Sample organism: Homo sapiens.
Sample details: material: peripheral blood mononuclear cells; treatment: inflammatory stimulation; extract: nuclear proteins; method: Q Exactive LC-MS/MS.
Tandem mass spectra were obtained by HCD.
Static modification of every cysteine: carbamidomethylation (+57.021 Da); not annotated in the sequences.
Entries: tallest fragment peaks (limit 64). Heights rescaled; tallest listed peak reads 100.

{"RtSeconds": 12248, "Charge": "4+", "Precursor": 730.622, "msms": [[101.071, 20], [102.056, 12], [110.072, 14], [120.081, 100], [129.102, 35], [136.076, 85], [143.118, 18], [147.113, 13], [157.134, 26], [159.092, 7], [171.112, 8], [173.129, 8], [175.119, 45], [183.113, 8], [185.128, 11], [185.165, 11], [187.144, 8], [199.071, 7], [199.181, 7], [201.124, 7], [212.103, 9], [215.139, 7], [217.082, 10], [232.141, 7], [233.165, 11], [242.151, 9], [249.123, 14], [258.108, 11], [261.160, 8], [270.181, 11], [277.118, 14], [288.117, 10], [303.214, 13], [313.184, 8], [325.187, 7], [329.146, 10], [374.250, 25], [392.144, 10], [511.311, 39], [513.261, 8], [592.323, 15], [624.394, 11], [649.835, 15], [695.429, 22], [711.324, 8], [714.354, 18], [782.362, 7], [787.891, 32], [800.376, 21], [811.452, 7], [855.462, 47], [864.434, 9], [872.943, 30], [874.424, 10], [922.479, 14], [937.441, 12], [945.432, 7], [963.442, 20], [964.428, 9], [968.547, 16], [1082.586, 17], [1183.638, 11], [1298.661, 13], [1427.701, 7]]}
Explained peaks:
ion	m/z
immonium Q	101.071
immonium E	102.056
immonium H	110.072
immonium F	120.081
immonium Y	136.076
GL-CO internal	143.118
a2	157.134
GL internal	171.112
y1	175.119
b2	185.128
SE-H2O internal	199.071
SE internal	217.082
LF-CO internal	233.165
LQ internal	242.151
FE-CO internal	249.123
QE internal	258.108
LF internal	261.160
LVG internal	270.181
FE internal	277.118
EAS internal	288.117
y2	303.214
b3	313.184
QEA internal	329.146
y3	374.250
FED internal	392.144
y4	511.311
b5	513.261
y10²⁺	592.323
y5	624.394
y11²⁺	649.835
y6	695.429
b7-H2O	711.324
y12²⁺	714.354
b8-H2O	782.362
y13²⁺	787.891
b8	800.376
y7	855.462
y15-NH3²⁺	864.434
y15²⁺	872.943
y16²⁺	922.479
b9-H2O	945.432
b9	963.442
y8	968.547
y9	1082.586
y10	1183.638
y11	1298.661
y12	1427.701
Sequences that fit:
1. ALQEASEAYLVGLFEDTNLCAIHAKR: 0.99
Molecular formula: C128H203N35O41S; Calculated mass: 2918.4596 Da; Bond coverage: 20 of 25; Precursor neutral mass: 2918.459 Da; Residues the ladder does not order: A1-L2, E4-A5, S6-A8, G12-L13